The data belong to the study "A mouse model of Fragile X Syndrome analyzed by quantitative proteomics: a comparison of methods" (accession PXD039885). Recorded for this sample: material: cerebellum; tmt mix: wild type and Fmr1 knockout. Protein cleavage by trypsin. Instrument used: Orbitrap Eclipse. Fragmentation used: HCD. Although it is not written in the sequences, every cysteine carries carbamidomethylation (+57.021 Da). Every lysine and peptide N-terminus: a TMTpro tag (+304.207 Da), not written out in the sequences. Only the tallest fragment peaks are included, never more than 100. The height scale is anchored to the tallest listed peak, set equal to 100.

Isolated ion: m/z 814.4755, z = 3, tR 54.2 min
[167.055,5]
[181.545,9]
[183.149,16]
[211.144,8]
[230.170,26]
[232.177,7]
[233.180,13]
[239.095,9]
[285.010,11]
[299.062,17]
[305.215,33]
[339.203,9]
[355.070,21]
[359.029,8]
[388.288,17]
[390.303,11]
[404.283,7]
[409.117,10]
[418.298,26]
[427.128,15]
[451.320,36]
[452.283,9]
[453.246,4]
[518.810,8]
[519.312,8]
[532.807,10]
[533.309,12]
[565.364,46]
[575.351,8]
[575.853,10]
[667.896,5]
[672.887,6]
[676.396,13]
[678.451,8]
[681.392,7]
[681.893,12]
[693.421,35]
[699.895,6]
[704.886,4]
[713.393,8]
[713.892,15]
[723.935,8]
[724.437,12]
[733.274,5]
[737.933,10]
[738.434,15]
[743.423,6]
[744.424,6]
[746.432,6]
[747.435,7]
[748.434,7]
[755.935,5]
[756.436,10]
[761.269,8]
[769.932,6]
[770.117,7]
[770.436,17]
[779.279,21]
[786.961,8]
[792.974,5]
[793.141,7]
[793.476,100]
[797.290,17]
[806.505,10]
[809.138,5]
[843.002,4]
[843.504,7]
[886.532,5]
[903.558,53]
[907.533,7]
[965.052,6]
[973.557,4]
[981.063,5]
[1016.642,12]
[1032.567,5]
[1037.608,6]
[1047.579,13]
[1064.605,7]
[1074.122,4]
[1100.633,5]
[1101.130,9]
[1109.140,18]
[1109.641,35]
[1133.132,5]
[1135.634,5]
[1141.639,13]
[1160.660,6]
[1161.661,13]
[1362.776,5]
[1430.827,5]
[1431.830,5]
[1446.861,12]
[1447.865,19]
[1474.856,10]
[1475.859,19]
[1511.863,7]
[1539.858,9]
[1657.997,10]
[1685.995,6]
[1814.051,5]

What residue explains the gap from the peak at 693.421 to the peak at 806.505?
The observed gap, 113.084, agrees with the residue mass of leucine or isoleucine (L/I), 113.084.

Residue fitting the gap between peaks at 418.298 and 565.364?
The interval measures 147.066 and matches phenylalanine (F), residue mass 147.068.

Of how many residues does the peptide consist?
Residue count: 15.

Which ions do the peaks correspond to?
451.320 y1 +K, 693.421 y3 +QN, 806.505 y4 +I, 903.558 y5 +P, 452.283 y5++, 1016.642 y6 +L, 418.298 b1 +L, 565.364 b2 +F, 678.451 b3 +L, 793.476 b4 +D, 1064.605 b6 +RD, 532.807 b6++, 713.393 b9++ +LM[Oxidation]T, 769.932 b10++ +L, 676.396 y3-NH3, 886.532 y5-NH3, 1047.579 b6-NH3, 1160.660 b7-NH3, 1474.856 b10-CH4SO, 390.303 a1, 793.141 precursor-CH4SO+++, 339.203 PIQ internal, 453.246 PIQN internal, 305.215 tag ion, 533.309 b6++ iso1, 1475.859 b10-CH4SO iso1

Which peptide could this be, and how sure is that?
* LFLDRDLM[Oxidation]TLPIQNK	0.99

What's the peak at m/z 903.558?
Identity of m/z 903.558: y5 - the last 5 residues (PIQNK), charge 1+.